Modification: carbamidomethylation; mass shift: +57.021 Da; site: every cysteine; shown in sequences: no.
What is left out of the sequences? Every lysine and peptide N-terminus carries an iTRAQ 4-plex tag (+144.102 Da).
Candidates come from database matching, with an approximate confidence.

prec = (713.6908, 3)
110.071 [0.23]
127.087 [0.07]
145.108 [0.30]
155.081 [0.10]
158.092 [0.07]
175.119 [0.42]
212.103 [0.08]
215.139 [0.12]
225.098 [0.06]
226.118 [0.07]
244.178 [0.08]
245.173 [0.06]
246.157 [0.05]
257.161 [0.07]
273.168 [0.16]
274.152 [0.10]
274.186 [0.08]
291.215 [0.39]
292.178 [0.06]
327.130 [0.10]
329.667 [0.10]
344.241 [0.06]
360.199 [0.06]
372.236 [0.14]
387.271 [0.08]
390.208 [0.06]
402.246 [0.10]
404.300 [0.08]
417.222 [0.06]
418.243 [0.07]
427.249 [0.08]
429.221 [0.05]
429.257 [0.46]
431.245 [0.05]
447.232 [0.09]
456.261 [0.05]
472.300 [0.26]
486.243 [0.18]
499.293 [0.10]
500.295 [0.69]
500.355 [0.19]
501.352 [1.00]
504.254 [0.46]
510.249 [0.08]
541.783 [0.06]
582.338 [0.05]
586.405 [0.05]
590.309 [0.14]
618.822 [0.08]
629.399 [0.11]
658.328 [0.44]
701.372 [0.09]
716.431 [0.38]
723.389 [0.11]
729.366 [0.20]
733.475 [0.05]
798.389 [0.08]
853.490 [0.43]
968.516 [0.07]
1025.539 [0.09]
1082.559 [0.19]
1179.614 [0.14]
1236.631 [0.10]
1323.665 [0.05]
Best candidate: QSSGPGASSGPGGDHSELIVR [0.99]
Formula: C85[13C]3H143N28[15N]O33 | Theoretical neutral mass: 2138.0474 Da | Mass error: +1.5 ppm | Share of listed intensity explained: 57% | Backbone bonds with an ion: 19 of 20 | Protein match: Isoform 2 of Elongation factor 1-delta (Eef1d, P57776-2) | Location: 39-59 | Taxon: Mus musculus | Measured neutral mass: 2138.051 Da | Stretches of unproven order: P5-G6
Fragment annotation: imm(H) (110.07) | int(GP-CO) (127.09) | tag ion (145.11) | int(GP) (155.08) | y1-NH3 (158.09) | y1 (175.12) | int(GPG) (212.10) | int(HS) (225.10) | int(PGA) (226.12) | a1 (245.17) | y2-NH3 (257.16) | b1 (273.17) | y2 (274.19) | int(PGGD) (327.13) | b2 (360.20) | y3 (387.27) | y7-H2O++ (418.24) | y7++ (427.25) | b3-H2O (429.22) | b3 (447.23) | b4-H2O (486.24) | y4 (500.36) | b4 (504.25) | y10++ (541.78) | y11++ (590.31) | y12++ (618.82) | y5 (629.40) | b6 (658.33) | a7 (701.37) | y6 (716.43) | b7 (729.37) | b8-H2O (798.39) | y7 (853.49) | y8 (968.52) | y9 (1025.54) | y10 (1082.56) | y11 (1179.61) | y12 (1236.63) | y13 (1323.67)

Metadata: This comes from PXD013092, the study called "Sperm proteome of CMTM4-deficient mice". The specimen is from Mus musculus. Experimental condition: material: sperm; itraq mix: Cmtm4 knockout and wild type. The protein sample was treated with trypsin for digestion. Instrument = Q Exactive.